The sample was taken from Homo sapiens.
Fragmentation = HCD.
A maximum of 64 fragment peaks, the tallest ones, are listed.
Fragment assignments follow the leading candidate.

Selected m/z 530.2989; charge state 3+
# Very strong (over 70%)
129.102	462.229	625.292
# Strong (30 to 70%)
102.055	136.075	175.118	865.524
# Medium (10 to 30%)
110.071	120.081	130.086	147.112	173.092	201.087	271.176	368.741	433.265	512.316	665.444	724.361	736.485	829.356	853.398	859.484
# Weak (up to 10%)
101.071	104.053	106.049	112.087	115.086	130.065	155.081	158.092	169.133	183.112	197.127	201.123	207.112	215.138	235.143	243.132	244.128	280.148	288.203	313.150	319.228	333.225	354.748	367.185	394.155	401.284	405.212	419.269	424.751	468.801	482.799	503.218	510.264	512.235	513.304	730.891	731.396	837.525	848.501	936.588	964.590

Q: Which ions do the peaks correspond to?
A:
y1 +R	175.118
y3 +TE	405.212
y4 +G	462.229
y5 +Y	625.292
y5++	313.150
y6 +V	724.361
y7 +E	853.398
y13++	730.891
b6	665.444
b6++	333.225
b7 +A	736.485
b7++	368.741
b8 +E	865.524
b8++	433.265
b9 +V	964.590
b9++	482.799
y1-NH3	158.092
b8-NH3	848.501
b8-NH3++	424.751
a8	837.525
PV-CO internal	169.133
AE-CO internal	173.092
PV internal	197.127
AE internal	201.087
Imm-E	102.055
Imm-R-NH3	112.087
Imm-Y	136.075
y13++ isotope	731.396

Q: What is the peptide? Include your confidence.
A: KLRPVAAEVYGTER
Confidence: 0.99